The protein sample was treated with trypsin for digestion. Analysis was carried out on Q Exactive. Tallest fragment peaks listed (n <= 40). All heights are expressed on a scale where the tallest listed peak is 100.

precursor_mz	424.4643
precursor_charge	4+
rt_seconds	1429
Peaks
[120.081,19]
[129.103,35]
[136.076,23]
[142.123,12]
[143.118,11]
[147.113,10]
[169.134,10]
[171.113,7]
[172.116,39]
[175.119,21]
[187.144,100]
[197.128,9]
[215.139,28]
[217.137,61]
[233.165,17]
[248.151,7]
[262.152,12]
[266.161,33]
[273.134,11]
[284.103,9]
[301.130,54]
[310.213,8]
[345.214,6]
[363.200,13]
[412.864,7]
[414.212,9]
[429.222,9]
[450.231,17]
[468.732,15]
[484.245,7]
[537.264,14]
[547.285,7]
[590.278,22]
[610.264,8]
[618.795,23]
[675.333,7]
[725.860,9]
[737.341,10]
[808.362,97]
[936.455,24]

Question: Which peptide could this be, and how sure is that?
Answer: MITIYHKPTC[+57.0215]STSR, 99%

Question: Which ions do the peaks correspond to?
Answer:
187.144 → internal IT-CO
808.362 → y7+
217.137 → a2+
301.130 → internal YH
266.161 → internal HK
215.139 → internal IT
936.455 → y8+
618.795 → y10++
136.076 → immonium Y
175.119 → y1+
450.231 → y4+
468.732 → y8++
537.264 → y9++
363.200 → y3+
262.152 → y2+
273.134 → internal YH-CO
429.222 → internal YHK
414.212 → internal IYH
725.860 → y12++
197.128 → internal IT-H2O
610.264 → y5+
484.245 → y12+++
675.333 → y11++
412.864 → y10+++

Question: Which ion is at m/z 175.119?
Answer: Assignment for m/z 175.119: y1+, i.e. the last residue (R), charge 1+.

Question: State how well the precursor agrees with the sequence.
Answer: +0.1 ppm, based on a calculated m/z of 424.4643.

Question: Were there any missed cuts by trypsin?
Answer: No missed cleavages.

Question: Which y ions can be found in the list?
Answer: y1, y2, y3, y4, y5, y7, y8, y9, y10, y11 and y12.